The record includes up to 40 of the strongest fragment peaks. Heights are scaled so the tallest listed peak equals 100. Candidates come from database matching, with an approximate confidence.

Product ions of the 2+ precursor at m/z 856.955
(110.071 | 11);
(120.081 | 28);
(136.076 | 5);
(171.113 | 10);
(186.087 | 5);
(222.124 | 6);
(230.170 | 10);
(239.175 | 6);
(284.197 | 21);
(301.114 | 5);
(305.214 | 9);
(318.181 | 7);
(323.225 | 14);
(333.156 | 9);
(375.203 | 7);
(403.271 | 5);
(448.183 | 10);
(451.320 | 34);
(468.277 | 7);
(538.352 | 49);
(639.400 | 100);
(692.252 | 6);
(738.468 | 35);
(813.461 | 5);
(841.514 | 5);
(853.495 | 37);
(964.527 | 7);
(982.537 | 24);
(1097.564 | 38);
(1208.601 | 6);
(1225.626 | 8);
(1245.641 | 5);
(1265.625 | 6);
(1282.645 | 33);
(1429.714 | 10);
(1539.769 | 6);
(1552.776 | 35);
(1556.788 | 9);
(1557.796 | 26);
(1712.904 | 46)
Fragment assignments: {"imm. F": 120.08, "b2": 171.11, "int GQ": 186.09, "b3": 284.20, "int GQD": 301.11, "tag ion": 305.21, "int GIF": 318.18, "int FGQ": 333.16, "int GIFG": 375.20, "int FGQD": 448.18, "y1": 451.32, "y2": 538.35, "y3": 639.40, "y4": 738.47, "y5": 853.50, "y6-H2O": 964.53, "y6": 982.54, "y7": 1097.56, "y8-NH3": 1208.60, "y8": 1225.63, "y9-NH3": 1265.63, "y9": 1282.65, "y10": 1429.71, "parent": 1712.90}
Leading candidate: IGIFGQDEDVTSK[TMTpro] [0.99]
Mods: a TMTpro tag on K13; Theoretical neutral mass: 1711.8953 Da; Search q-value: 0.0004

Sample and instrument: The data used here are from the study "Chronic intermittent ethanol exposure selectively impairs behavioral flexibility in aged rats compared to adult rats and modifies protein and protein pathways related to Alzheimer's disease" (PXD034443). Sample: Rattus norvegicus. The sample: material: hippocampus; time: young adult (8 weeks old at start); tmt mix: ethanol gavage and water gavage rats; fraction: 18. Digested with trypsin. Instrument of acquisition: Q Exactive HF.